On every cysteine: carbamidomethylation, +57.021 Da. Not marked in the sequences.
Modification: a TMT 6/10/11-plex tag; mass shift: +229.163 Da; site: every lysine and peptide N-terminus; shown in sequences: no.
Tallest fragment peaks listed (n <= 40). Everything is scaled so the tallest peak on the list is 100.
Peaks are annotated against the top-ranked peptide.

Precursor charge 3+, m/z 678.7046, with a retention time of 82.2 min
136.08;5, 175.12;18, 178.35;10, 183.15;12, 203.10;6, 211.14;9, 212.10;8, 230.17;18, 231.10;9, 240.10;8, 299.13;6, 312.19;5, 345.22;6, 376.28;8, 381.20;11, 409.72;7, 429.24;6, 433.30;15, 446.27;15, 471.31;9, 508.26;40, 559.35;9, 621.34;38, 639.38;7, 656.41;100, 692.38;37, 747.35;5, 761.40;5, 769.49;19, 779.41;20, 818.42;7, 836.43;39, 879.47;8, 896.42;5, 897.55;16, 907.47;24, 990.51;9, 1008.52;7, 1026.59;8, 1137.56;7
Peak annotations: 136.08 (imm Y) | 175.12 (y1) | 183.15 (int(LP-CO)) | 203.10 (int(TE-CO)) | 211.14 (int(LP)) | 230.17 (intact tag) | 231.10 (int(TE)) | 312.19 (int(PLT)) | 345.22 (y3) | 429.24 (y4-NH3) | 446.27 (y4) | 508.26 (b2) | 559.35 (y5) | 621.34 (b3) | 639.38 (y6-NH3) | 656.41 (y6) | 692.38 (b4) | 761.40 (b5-H2O) | 769.49 (y7) | 779.41 (b5) | 818.42 (b6-H2O) | 836.43 (b6) | 879.47 (a7) | 897.55 (y8) | 907.47 (b7) | 990.51 (b8-H2O) | 1008.52 (b8) | 1026.59 (y9) | 1137.56 (b9)
Top candidate: YDLASGATEQLPLTGLR
Chance of being right: 0.99
Alternatives: none
Modifications: only the fixed ones | Theoretical neutral mass: 2033.0996 Da | Mass error: -3.8 ppm | Bonds covered: 14 of 16 | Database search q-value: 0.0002 | Protein's organism: Homo sapiens | Measured neutral mass: 2033.092 Da

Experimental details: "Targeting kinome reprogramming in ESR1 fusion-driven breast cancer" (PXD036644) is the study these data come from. The study's record names Homo sapiens and Mus musculus. The sample: material: patient-derived xenograft tumor; clinical group: ER-positive breast cancer; fraction: 04. The protease used was trypsin. Acquisition: HCD on LTQ Orbitrap.